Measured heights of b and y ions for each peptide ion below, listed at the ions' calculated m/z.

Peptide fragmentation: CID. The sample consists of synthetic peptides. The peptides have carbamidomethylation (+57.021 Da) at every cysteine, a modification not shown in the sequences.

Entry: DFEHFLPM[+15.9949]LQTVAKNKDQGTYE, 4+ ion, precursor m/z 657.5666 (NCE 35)
263.103 / 2 (b2)
265.106 / 1 (b4++)
311.124 / 6 (y2)
361.509 / 1 (y9+++)
385.188 / 2 (y10+++)
392.145 / 1 (b3)
395.182 / 6 (b6++)
412.171 / 2 (y3)
418.210 / 1 (y11+++)
420.690 / 1 (y7++)
443.708 / 7 (b7++)
469.193 / 3 (y4)
477.712 / 3 (y8++)
494.579 / 6 (y13+++)
517.226 / 25 (b8++)
529.204 / 5 (b4)
532.274 / 5 (y14+++)
558.617 / 6 (b14+++)
573.768 / 16 (b9++)
577.278 / 11 (y10++)
581.286 / 5 (y15+++)
596.631 / 6 (b15+++)
597.251 / 8 (y5)
626.812 / 17 (y11++)
637.797 / 29 (b10++)
639.329 / 40 (b16+++)
651.331 / 1 (y17+++)
676.273 / 10 (b5)
677.336 / 54 (y12++)
677.672 / 54 (b17+++)
688.321 / 15 (b11++)
700.354 / 5 (y18+++)
712.278 / 5 (y6)
720.358 / 5 (b18+++)
737.855 / 6 (b12++)
739.365 / 7 (b19+++)
741.365 / 38 (y13++)
773.048 / 15 (b20+++)
773.374 / 20 (b13++)
789.357 / 100 (b6)
797.907 / 36 (y14++)
827.402 / 54 (b21+++)
838.077 / 9 (y21+++)
840.373 / 5 (y7)
871.425 / 12 (y15++)
886.409 / 6 (b7)
894.443 / 6 (b15++)
919.951 / 16 (y16++)
954.416 / 3 (y8)
958.490 / 2 (b16++)
976.493 / 1 (y17++)
1033.445 / 7 (b8)
1082.511 / 1 (y9)
1108.544 / 1 (b19++)
1118.557 / 1 (y19++)
1146.529 / 2 (b9)
1153.548 / 1 (y10)
1252.617 / 1 (y11)
1274.587 / 1 (b10)
1353.664 / 1 (y12)
1375.635 / 1 (b11)
1474.703 / 1 (b12)
1545.741 / 1 (b13)

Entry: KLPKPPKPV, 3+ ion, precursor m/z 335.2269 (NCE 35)
118.086 / 3 (y1)
170.123 / 1 (b3++)
172.121 / 1 (y3++)
215.139 / 9 (y2)
220.647 / 1 (y4++)
234.171 / 6 (b4++)
242.186 / 4 (b2)
269.173 / 100 (y5++)
282.697 / 13 (b5++)
331.223 / 1 (b6++)
333.221 / 1 (y6++)
339.239 / 3 (b3)
343.234 / 1 (y3)
381.747 / 36 (y7++)
395.271 / 4 (b7++)
438.289 / 32 (y8++)
440.287 / 24 (y4)
467.334 / 15 (b4)
537.340 / 24 (y5)
564.387 / 1 (b5)
661.440 / 1 (b6)
665.434 / 1 (y6)
789.535 / 1 (b7)

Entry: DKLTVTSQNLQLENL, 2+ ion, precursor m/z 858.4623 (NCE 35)
244.129 / 2 (b2)
246.145 / 6 (y2)
357.213 / 21 (b3)
373.208 / 1 (b7++)
375.187 / 11 (y3)
437.237 / 1 (b8++)
458.261 / 14 (b4)
488.271 / 24 (y4)
494.259 / 1 (b9++)
550.801 / 1 (b10++)
557.329 / 67 (b5)
614.830 / 5 (b11++)
616.330 / 32 (y5)
658.377 / 32 (b6)
671.372 / 9 (b12++)
729.414 / 13 (y6)
735.894 / 22 (b13++)
745.409 / 17 (b7)
792.915 / 86 (b14++)
800.949 / 5 (y14++)
843.457 / 19 (y7)
873.468 / 21 (b8)
971.516 / 15 (y8)
987.511 / 21 (b9)
1058.548 / 33 (y9)
1100.595 / 69 (b10)
1159.595 / 100 (y10)
1228.653 / 83 (b11)
1258.664 / 19 (y11)
1341.737 / 57 (b12)
1359.711 / 12 (y12)
1470.780 / 56 (b13)
1472.796 / 13 (y13)
1584.823 / 1 (b14)

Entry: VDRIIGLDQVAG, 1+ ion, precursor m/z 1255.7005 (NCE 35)
371.204 / 1 (b3)
484.288 / 1 (b4)
489.230 / 1 (y5)
597.372 / 2 (b5)
654.393 / 1 (b6)
659.336 / 1 (y7)
767.477 / 3 (b7)
772.420 / 1 (y8)
882.504 / 100 (b8)
885.504 / 1 (y9)
1010.563 / 4 (b9)
1041.605 / 55 (y10)
1109.631 / 3 (b10)
1156.632 / 1 (y11)
1180.668 / 6 (b11)

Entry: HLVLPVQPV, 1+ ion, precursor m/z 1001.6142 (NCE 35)
343.198 / 2 (y3)
350.219 / 8 (b3)
442.266 / 1 (y4)
463.303 / 28 (b4)
539.319 / 36 (y5)
560.355 / 3 (b5)
652.403 / 24 (y6)
659.424 / 16 (b6)
751.471 / 3 (y7)
787.482 / 100 (b7)
864.555 / 2 (y8)
884.535 / 5 (b8)

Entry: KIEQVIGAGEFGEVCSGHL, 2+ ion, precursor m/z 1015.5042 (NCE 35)
326.182 / 2 (y3)
371.229 / 3 (b3)
413.214 / 5 (y4)
499.287 / 2 (b4)
503.227 / 1 (y9++)
513.285 / 1 (b10++)
573.245 / 11 (y5)
586.819 / 1 (b11++)
596.259 / 1 (y11++)
598.356 / 8 (b5)
615.330 / 1 (b12++)
660.288 / 1 (y13++)
672.313 / 11 (y6)
711.440 / 19 (b6)
716.830 / 2 (y14++)
729.385 / 2 (b14++)
766.364 / 8 (y15++)
768.461 / 5 (b7)
801.356 / 4 (y7)
809.401 / 1 (b15++)
839.499 / 14 (b8)
858.377 / 16 (y8)
881.427 / 2 (b17++)
894.915 / 4 (y17++)
896.520 / 5 (b9)
949.957 / 100 (b18++)
951.457 / 10 (y18++)
1005.446 / 13 (y9)
1025.563 / 6 (b10)
1134.488 / 7 (y10)
1172.631 / 11 (b11)
1191.510 / 37 (y11)
1229.652 / 3 (b12)
1262.547 / 13 (y12)
1319.568 / 63 (y13)
1358.695 / 11 (b13)
1432.653 / 29 (y14)
1457.763 / 11 (b14)
1531.721 / 8 (y15)
1617.794 / 4 (b15)
1659.780 / 3 (y16)
1704.826 / 2 (b16)
1761.848 / 4 (b17)
1788.822 / 2 (y17)
1901.906 / 2 (y18)

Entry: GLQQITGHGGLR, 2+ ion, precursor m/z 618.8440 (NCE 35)
171.113 / 1 (b2)
175.119 / 1 (y1)
288.203 / 1 (y2)
298.667 / 1 (y6++)
299.171 / 7 (b3)
345.224 / 4 (y3)
349.191 / 1 (y7++)
402.246 / 23 (y4)
405.733 / 1 (y8++)
418.225 / 1 (b8++)
427.230 / 8 (b4)
469.762 / 4 (y9++)
475.246 / 1 (b10++)
531.788 / 1 (b11++)
533.791 / 14 (y10++)
539.305 / 15 (y5)
540.314 / 15 (b5)
590.333 / 3 (y11++)
596.326 / 44 (y6)
641.362 / 5 (b6)
697.374 / 100 (y7)
698.383 / 32 (b7)
810.458 / 38 (y8)
835.442 / 14 (b8)
892.464 / 4 (b9)
938.517 / 27 (y9)
949.485 / 1 (b10)
1062.569 / 5 (b11)
1066.575 / 2 (y10)
1179.659 / 1 (y11)

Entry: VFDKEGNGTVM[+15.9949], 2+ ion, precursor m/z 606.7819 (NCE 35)
247.144 / 24 (b2)
265.122 / 21 (y2)
310.158 / 1 (b5++)
362.171 / 15 (b3)
366.169 / 6 (y3)
423.191 / 13 (y4)
424.201 / 4 (b8++)
426.200 / 2 (y8++)
474.725 / 9 (b9++)
483.713 / 8 (y9++)
490.266 / 15 (b4)
524.259 / 10 (b10++)
537.234 / 13 (y5)
557.248 / 25 (y10++)
594.255 / 14 (y6)
619.309 / 21 (b5)
676.330 / 16 (b6)
723.298 / 21 (y7)
790.373 / 36 (b7)
847.394 / 10 (b8)
851.393 / 21 (y8)
948.442 / 48 (b9)
966.420 / 100 (y9)
1047.510 / 97 (b10)
1113.488 / 5 (y10)

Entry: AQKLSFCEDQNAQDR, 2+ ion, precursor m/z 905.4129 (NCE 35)
290.146 / 3 (y2)
328.198 / 4 (b3)
418.204 / 11 (y3)
418.210 / 11 (b7++)
441.282 / 22 (b4)
488.210 / 2 (y8++)
489.242 / 6 (y4)
528.314 / 13 (b5)
568.225 / 1 (y9++)
603.284 / 19 (y5)
604.274 / 6 (b10++)
661.296 / 5 (b11++)
675.382 / 19 (b6)
731.343 / 54 (y6)
741.818 / 5 (y12++)
760.844 / 1 (b13++)
805.865 / 76 (y13++)
818.357 / 3 (b14++)
835.413 / 10 (b7)
846.370 / 32 (y7)
964.456 / 9 (b8)
975.413 / 17 (y8)
1079.483 / 36 (b9)
1135.443 / 52 (y9)
1207.541 / 9 (b10)
1282.512 / 42 (y10)
1321.584 / 5 (b11)
1369.544 / 100 (y11)
1392.621 / 8 (b12)
1482.628 / 31 (y12)
1520.680 / 5 (b13)
1610.723 / 3 (y13)
1635.707 / 20 (b14)